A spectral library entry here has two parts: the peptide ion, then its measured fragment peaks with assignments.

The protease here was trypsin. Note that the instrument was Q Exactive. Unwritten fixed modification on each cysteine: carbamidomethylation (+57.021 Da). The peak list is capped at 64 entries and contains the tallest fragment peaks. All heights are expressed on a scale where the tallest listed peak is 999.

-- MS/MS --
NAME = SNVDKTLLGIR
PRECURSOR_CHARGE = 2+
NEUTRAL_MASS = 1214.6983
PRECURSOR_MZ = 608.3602
"m/z","интенсивность","отнесение"
"102.056","61",""
"110.072","214",""
"112.087","34","immonium R-NH3"
"115.051","148",""
"115.087","73",""
"120.081","226",""
"129.103","577",""
"130.087","154",""
"133.043","34",""
"136.076","379",""
"143.118","90",""
"147.113","218",""
"157.061","206",""
"158.092","108","y1-NH3"
"159.113","75",""
"167.045","44",""
"173.129","142",""
"174.088","47","a2"
"175.120","409","y1"
"185.056","153","b2-NH3"
"185.128","34",""
"187.145","104","internal TL-CO"
"197.129","41","internal TL-H2O"
"201.124","84",""
"202.083","999","b2"
"215.139","51","internal TL"
"226.119","123",""
"233.165","61",""
"244.130","58","internal DK"
"246.157","111",""
"249.160","124",""
"255.145","90",""
"256.129","117",""
"261.160","102",""
"272.172","63",""
"284.126","45","b3-NH3"
"301.153","36","b3"
"327.167","54",""
"330.181","46",""
"345.225","171","y3"
"347.231","112",""
"348.191","122",""
"371.240","75",""
"400.771","35","y7 2+"
"441.281","36","y4-NH3"
"444.044","58",""
"458.307","115","y4"
"472.289","73",""
"543.327","93",""
"571.398","313","y5"
"656.413","76",""
"672.445","799","y6"
"739.346","38",""
"774.385","43",""
"783.508","40","y7-NH3"
"800.532","418","y7"
"898.553","46","y8-NH3"
"899.525","41",""
"915.565","611","y8"
"932.221","40",""
"1014.628","73","y9"
"1015.615","106",""
"1087.646","178",""
"1224.824","44",""
Confidence: 99%

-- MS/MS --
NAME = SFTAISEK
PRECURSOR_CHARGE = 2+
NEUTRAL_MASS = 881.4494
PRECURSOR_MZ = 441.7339
"m/z","интенсивность","отнесение"
"101.070","27",""
"103.055","25",""
"110.072","282",""
"120.081","583","immonium F"
"129.103","514","y1-H2O"
"130.066","20",""
"130.087","168","y1-NH3"
"136.076","184",""
"144.081","75",""
"145.098","78","internal TA-CO"
"147.113","245","y1"
"155.082","58","internal TA-H2O"
"157.134","37","internal AI-CO"
"159.092","16",""
"162.092","149",""
"173.092","113","internal TA"
"175.120","71",""
"176.108","24",""
"183.114","17","internal IS-H2O"
"185.130","25","internal AI"
"189.088","27","internal SE-CO"
"196.145","25",""
"197.129","34",""
"201.124","29","internal IS"
"203.103","37",""
"207.114","999","a2"
"209.140","23",""
"217.083","39","internal SE"
"218.151","27",""
"226.119","47",""
"235.108","76","b2"
"237.135","24",""
"240.135","33",""
"247.108","26",""
"251.152","28",""
"253.167","17",""
"257.125","27",""
"258.146","91","y2-H2O"
"260.089","32",""
"272.162","19","internal AIS"
"275.172","26",""
"276.155","57","y2"
"286.178","44","internal TAI"
"315.178","20",""
"318.145","31","b3-H2O"
"327.168","18",""
"338.147","34",""
"345.177","30","y3-H2O"
"355.201","26",""
"361.187","24",""
"363.189","355","y3"
"371.160","21",""
"372.227","176",""
"429.219","41",""
"468.248","16",""
"474.268","20",""
"476.273","129","y4"
"542.308","20",""
"547.310","123","y5"
"617.309","20",""
"640.339","17",""
"648.359","186","y6"
"658.341","34",""
"1067.497","17",""
Confidence: 99%